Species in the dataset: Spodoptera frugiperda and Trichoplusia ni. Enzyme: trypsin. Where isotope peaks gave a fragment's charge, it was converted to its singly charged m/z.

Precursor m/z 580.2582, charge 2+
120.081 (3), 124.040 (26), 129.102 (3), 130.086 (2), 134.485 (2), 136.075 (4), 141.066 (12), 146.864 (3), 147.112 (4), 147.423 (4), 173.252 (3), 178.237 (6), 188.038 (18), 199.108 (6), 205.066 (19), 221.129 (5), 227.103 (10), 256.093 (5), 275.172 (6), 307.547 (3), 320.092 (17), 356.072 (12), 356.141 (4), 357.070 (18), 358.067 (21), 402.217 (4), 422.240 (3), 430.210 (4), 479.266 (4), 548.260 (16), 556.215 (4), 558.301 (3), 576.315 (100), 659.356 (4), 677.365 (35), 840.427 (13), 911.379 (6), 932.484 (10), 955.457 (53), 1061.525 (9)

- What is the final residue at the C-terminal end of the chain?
  The residue is lysine (K).

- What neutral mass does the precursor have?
  1158.502 Da, where the mass equals 2 times (m/z − 1.00728).

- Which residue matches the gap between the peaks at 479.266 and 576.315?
  Difference 97.049, in line with proline (P) (residue mass 97.053).

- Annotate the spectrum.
  147.112	y1
275.172	y3
422.240	y4
479.266	y5
576.315	y6
677.365	y7
840.427	y8
955.457	y9
205.066	b2
320.092	b3
129.102	y1-H2O
130.086	y1-NH3
659.356	y7-H2O
141.066	b2-CH4SO
256.093	b3-CH4SO
548.260	precursor-CH4SO++
199.108	int TP
430.210	int PGFGA
120.081	immonium F
136.075	immonium Y

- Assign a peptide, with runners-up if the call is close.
  GM[Oxidation]DYTPGFGAK
Certainty: almost certain
Alternative assignments: none in contention